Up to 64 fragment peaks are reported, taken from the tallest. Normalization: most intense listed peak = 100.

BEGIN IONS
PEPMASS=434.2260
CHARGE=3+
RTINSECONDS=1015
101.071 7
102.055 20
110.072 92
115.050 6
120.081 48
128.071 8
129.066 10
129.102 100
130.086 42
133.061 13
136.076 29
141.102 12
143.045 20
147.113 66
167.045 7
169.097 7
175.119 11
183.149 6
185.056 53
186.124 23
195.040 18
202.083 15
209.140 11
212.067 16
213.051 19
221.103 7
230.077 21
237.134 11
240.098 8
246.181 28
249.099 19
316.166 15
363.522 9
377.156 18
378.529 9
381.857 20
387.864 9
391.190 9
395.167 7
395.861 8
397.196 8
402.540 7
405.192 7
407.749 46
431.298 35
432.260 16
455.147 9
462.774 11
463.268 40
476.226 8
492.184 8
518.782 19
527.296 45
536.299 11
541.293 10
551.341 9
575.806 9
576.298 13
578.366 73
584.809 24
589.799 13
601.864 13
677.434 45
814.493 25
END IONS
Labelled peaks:
147.113  y1 +K
246.181  y2 +V
431.298  y3 +K(cam)
578.366  y4 +F
677.434  y5 +V
814.493  y6 +H
407.749  y6(2+)
536.299  y8(2+) +EQ
230.077  b2 +DN
129.102  y1-H2O
130.086  y1-NH3
463.268  y7-NH3(2+)
527.296  y8-H2O(2+)
584.809  y9-NH3(2+)
212.067  b2-H2O
213.051  b2-NH3
202.083  a2
209.140  internal HV-CO
237.134  internal HV
377.156  internal EQH-H2O
395.167  internal EQH
432.260  internal VFK(cam)
101.071  immonium Q
102.055  immonium E
110.072  immonium H
120.081  immonium F
Peptide candidates:
#1 DNEQHVFK(cam)VK | 90%
Modified residues: carbamidomethylation on K8; Theoretical neutral mass: 1299.6571 Da; Precursor error: -0.8 ppm; Matched intensity: 65%; Bonds covered: 7 of 9; Protein match: Complement factor B (CFB, P00751); Organism: Homo sapiens; Stretches of unproven order: D1-N2, E3-Q4

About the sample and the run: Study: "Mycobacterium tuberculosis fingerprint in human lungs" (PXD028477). The study covers Homo sapiens and Mycobacterium tuberculosis H37Rv. EBC lyophilised; 35 µg protein in 5% SDS, TCEP/chloroacetamide, S-Trap trypsin digestion; nanoLC C18 50 cm, 60 min gradient, Q Exactive HF-X DDA top12 HCD; Mascot search against human and M. tuberculosis H37Rv. Sample conditions: material: exhaled breath condensate; extract: total protein, trypsin digest. Enzyme used for proteolysis: trypsin. The instrument used was Q Exactive HF-X.